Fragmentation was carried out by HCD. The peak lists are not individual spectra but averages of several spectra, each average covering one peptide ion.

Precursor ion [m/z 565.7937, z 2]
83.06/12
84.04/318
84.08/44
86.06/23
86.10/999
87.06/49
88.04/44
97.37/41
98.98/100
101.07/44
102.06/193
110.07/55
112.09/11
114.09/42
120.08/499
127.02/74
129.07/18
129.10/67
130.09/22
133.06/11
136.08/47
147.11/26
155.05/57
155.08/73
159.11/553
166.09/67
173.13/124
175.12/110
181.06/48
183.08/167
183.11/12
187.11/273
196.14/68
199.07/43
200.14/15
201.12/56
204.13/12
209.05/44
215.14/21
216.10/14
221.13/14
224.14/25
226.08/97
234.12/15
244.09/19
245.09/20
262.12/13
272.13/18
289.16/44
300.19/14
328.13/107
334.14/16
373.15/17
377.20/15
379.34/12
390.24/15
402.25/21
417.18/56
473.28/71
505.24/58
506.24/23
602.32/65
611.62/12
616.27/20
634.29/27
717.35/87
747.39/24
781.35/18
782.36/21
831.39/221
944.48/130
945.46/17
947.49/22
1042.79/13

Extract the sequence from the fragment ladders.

The precursor ion (m/z 565.7937, charge 2+) has a neutral mass of 1129.573 Da.

For the y series, read from the C-terminus and start from water plus a proton (19.018):
y1 175.12: +156.10 = R
y2 289.16: +114.04 = N
y3 402.25: +113.09 = L/I
y4 473.28: +71.03 = A
y5 602.32: +129.04 = E
y6 717.35: +115.03 = D
y7 831.39: +114.04 = N
y8 944.48: +113.09 = L/I
Step from the last y ion to MH+: 186.10 = perhaps S + V (order unknown)

The b series goes from the N-terminus, and its starting value is a proton (1.007):
b2 187.11: +186.10 = perhaps S + V (order unknown)
b3 300.19: +113.08 = L/I

The steps fix (186.10 Da)LNDEALNR, where a mass stands for residues that they leave open. I and L are not distinguished.

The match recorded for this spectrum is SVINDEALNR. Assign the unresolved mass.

The gap of 186.10 is SV, calculated 186.100.
Total: 1129.573 Da calculated, 1129.573 Da from the precursor.

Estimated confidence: 99%
Explained peaks: 84.04 -> Imm-E-H2O; 86.10 -> Imm-L/I; 87.06 -> Imm-N; 88.04 -> Imm-D; 102.06 -> Imm-E; 112.09 -> Imm-R-NH3; 159.11 -> a(2); 175.12 -> y(1); 187.11 -> b(2); 272.13 -> y(2)-NH3; 289.16 -> y(2); 300.19 -> b(3); 402.25 -> y(3); 473.28 -> y(4); 602.32 -> y(5); 717.35 -> y(6); 831.39 -> y(7); 944.48 -> y(8); 945.46 -> y(8) M+1